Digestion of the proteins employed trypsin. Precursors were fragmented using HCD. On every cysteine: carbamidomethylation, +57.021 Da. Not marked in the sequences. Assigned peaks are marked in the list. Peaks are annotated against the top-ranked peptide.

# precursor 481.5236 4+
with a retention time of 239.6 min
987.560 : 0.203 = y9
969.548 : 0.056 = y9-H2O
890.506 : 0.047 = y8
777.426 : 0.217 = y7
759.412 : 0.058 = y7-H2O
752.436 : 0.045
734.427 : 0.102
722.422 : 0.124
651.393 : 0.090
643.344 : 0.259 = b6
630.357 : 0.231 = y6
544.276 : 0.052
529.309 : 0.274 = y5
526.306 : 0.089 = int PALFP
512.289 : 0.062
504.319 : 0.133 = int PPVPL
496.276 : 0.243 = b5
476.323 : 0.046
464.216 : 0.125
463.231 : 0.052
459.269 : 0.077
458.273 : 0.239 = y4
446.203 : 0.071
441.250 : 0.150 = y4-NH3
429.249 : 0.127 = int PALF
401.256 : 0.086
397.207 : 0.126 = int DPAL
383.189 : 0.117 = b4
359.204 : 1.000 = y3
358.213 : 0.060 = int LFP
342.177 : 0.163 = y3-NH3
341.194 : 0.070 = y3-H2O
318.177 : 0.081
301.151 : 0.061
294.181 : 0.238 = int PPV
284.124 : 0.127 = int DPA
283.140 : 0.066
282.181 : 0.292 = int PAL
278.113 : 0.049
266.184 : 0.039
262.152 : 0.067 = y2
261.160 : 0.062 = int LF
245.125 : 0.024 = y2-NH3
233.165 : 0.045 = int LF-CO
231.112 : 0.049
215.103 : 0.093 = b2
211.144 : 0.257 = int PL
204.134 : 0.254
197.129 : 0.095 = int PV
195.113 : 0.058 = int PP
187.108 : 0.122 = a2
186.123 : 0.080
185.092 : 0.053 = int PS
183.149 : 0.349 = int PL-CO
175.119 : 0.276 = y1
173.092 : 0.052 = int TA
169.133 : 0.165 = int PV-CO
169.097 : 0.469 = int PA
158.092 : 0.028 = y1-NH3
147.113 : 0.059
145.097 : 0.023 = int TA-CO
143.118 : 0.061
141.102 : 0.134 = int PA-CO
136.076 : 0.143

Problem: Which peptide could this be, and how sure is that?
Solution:
1) VDPALFPPVPLFTAVPSR [99%]